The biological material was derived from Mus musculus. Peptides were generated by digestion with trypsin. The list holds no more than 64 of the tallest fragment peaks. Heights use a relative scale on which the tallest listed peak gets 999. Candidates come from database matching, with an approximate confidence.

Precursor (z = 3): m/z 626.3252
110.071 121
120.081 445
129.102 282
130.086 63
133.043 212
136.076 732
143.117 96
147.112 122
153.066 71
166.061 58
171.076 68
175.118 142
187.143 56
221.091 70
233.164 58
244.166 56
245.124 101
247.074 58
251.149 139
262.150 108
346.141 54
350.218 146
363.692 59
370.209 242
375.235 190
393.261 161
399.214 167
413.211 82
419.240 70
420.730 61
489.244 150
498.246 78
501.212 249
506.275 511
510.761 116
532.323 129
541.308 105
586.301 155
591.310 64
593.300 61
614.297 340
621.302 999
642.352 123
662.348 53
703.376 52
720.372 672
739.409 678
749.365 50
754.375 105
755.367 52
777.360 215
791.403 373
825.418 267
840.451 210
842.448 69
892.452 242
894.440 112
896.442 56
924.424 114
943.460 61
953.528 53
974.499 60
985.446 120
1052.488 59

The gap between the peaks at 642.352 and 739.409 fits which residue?
The match is proline (P): gap 97.057, residue mass 97.053.

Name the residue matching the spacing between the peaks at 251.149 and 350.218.
The separation is 99.069, consistent with valine (V) at residue mass 99.068.

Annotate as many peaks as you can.
110.071 Imm-H; 120.081 Imm-F; 129.102 y1-H2O; 130.086 y1-NH3; 136.076 Imm-Y; 147.112 y1; 251.149 b2; 262.150 y5-H2O++; 350.218 b3; 370.209 y7++; 420.730 y8++; 501.212 b4; 541.308 y5; 586.301 a5; 593.300 internal-PTGHSL; 614.297 b5; 642.352 y6; 739.409 y7; 749.365 a6; 755.367 y13-H2O++; 777.360 b6; 840.451 y8; 924.424 b7; 953.528 y9

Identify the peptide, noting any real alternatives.
* IHVC[Trioxidation]LYFITPTGHSLK [90%]

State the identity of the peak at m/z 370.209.
What appears at m/z 370.209 is y7++, namely the last 7 residues (PTGHSLK), charge 2+.

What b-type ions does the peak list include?
b2, b3, b4, b5, b6 and b7.